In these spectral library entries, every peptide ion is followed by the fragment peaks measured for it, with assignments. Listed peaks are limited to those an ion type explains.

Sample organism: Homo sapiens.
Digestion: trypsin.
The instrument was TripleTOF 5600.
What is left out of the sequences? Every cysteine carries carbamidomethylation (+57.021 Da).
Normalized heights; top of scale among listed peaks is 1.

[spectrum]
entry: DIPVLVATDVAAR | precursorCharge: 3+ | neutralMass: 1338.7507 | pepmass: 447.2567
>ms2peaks
pk 86.095 0.16 = immonium L/I
pk 175.115 0.24 = y1
pk 201.121 1.00 = a2
pk 229.118 0.26 = b2
pk 246.159 0.14 = y2
pk 310.212 0.31 = internal IPV
pk 317.191 0.50 = y3
pk 416.257 0.23 = y4
pk 480.318 0.16 = internal PVLVA
pk 531.294 0.21 = y5
pk 703.373 0.50 = y7
pk 897.518 0.14 = y9-18
pk 915.517 0.13 = y9
Confidence: 99%

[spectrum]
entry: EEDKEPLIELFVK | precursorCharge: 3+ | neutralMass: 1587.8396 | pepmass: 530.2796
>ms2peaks
pk 86.093 0.33 = immonium L/I
pk 147.110 0.09 = y1
pk 241.084 0.14 = b2-18
pk 246.179 0.14 = y2
pk 355.651 0.24 = b6-18(2+)
pk 484.208 0.34 = b4-18
pk 506.325 0.36 = y4
pk 613.242 0.19 = b5-18
pk 617.363 0.12 = y5-18
pk 631.263 0.16 = b5
pk 635.381 1.00 = y5
pk 665.876 0.13 = y11(2+)
pk 710.308 0.43 = b6-18
pk 728.297 0.10 = b6
pk 748.464 0.57 = y6
pk 823.392 0.47 = b7-18
pk 841.383 0.26 = b7
pk 954.470 0.14 = b8
pk 1065.507 0.09 = b9-18
pk 1083.541 0.07 = b9
Confidence: 99%

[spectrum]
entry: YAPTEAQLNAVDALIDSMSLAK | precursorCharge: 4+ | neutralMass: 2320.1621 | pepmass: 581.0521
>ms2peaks
pk 207.115 0.35 = a2
pk 218.151 0.35 = y2
pk 328.152 0.25 = internal PTE
pk 399.190 0.26 = internal APTE
pk 418.263 0.55 = y4
pk 544.248 0.20 = b5-18
pk 549.316 0.31 = y5
pk 562.248 0.26 = b5
pk 615.283 0.36 = b6-18
pk 633.284 0.45 = b6
pk 636.338 0.35 = y6
pk 640.324 0.35 = internal PTEAQL
pk 733.352 0.31 = y7-18
pk 751.353 0.91 = y7
pk 761.347 0.20 = b7
pk 864.448 1.00 = y8
pk 874.425 0.21 = b8
pk 977.531 0.45 = y9
pk 988.461 0.25 = b9
pk 1163.605 0.15 = y11
Confidence: 99%

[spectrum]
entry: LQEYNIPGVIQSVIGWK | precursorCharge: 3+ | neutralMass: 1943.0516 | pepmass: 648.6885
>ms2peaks
pk 86.096 0.59 = immonium L/I
pk 225.125 0.17 = b2-17
pk 254.153 0.59 = internal PGV
pk 315.170 0.17 = internal QSV
pk 354.170 0.15 = b3-17
pk 357.192 0.15 = internal IGW
pk 371.196 0.45 = b3
pk 390.208 0.48 = y3
pk 407.155 0.21 = internal EYN
pk 457.254 0.28 = y8-17(2+)
pk 503.305 0.63 = y4
pk 515.309 0.21 = y9(2+)
pk 582.327 0.24 = internal PGVIQS
pk 592.346 0.79 = y11(2+)
pk 602.368 0.31 = y5
pk 631.274 0.37 = b5-17
pk 689.396 0.79 = y6
pk 733.394 0.21 = a6
pk 743.371 0.17 = b6-18
pk 744.358 0.41 = b6-17
pk 761.387 0.69 = b6
pk 800.435 0.76 = y7-17
pk 817.466 0.66 = y7
pk 915.471 0.24 = b8
pk 930.555 1.00 = y8
pk 1014.530 0.38 = b9
pk 1086.623 0.66 = y10
pk 1183.695 0.62 = y11
Confidence: 99%